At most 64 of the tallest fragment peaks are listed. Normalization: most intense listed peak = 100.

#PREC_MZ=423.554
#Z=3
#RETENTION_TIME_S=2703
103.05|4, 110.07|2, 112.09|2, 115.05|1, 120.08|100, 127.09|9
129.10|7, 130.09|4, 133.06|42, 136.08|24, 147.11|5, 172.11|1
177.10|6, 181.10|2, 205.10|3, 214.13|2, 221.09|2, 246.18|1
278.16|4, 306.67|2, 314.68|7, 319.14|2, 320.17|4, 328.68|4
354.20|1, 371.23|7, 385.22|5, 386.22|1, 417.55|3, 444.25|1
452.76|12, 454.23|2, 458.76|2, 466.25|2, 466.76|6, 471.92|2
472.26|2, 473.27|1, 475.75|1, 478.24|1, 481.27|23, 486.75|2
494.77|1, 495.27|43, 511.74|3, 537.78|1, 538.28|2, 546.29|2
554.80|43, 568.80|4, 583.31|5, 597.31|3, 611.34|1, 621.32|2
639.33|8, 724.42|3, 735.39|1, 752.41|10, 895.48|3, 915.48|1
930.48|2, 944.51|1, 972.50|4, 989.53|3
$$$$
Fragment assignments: 133.06 -> y2, 214.13 -> b1, 278.16 -> b4 2+, 328.68 -> b5 2+, 385.22 -> b6 2+, 466.76 -> b7 2+, 989.53 -> b8, 495.27 -> b8 2+, 568.80 -> b9 2+, 597.31 -> b10 2+, 115.05 -> y2-H2O, 319.14 -> y4-H2O, 538.28 -> b4-NH3, 639.33 -> b5-NH3, 320.17 -> b5-NH3 2+, 752.41 -> b6-NH3, 915.48 -> b7-NH3, 972.50 -> b8-NH3, 486.75 -> b8-NH3 2+, 417.55 -> prec-H2O 3+, 177.10 -> internal-GF-CO, 205.10 -> internal-GF, 221.09 -> internal-YG, 112.09 -> R-NH3 immonium, 120.08 -> F immonium, 136.08 -> Y immonium
Possible sequences:
* [+57.0215]-RQGRTLYGFGG (confidence 80%)

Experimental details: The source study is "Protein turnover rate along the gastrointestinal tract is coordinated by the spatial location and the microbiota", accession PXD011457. The analysed material came from Mus musculus. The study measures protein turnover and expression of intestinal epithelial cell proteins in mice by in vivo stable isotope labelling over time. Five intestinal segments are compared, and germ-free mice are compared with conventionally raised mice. Enzyme used for proteolysis: trypsin. The peptide ions were fragmented by HCD.